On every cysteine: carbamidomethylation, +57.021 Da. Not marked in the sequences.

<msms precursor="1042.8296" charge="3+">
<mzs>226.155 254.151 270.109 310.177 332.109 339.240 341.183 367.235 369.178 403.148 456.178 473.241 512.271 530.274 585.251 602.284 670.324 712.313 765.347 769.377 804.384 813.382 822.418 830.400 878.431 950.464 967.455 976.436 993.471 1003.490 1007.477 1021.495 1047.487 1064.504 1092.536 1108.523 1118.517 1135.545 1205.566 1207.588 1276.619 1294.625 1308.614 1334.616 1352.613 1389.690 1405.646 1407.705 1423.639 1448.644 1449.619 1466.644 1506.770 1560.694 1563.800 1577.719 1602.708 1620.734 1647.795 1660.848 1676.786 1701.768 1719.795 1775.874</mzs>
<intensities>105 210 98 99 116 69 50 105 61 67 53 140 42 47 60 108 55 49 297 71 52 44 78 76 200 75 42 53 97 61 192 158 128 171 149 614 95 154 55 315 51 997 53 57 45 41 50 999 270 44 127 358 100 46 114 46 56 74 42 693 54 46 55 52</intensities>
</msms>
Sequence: no reliable match

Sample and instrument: This sample is of Enterobacter cloacae origin. The sample: strain: ATCC 23355; material: cell lysate; extract: streptavidin enrichment of click-labelled proteins. The proteins were cleaved with trypsin. Instrument: Q Exactive Plus. Peaks come from MaxQuant's processed lists, in which most multiply charged fragments are given as 1+.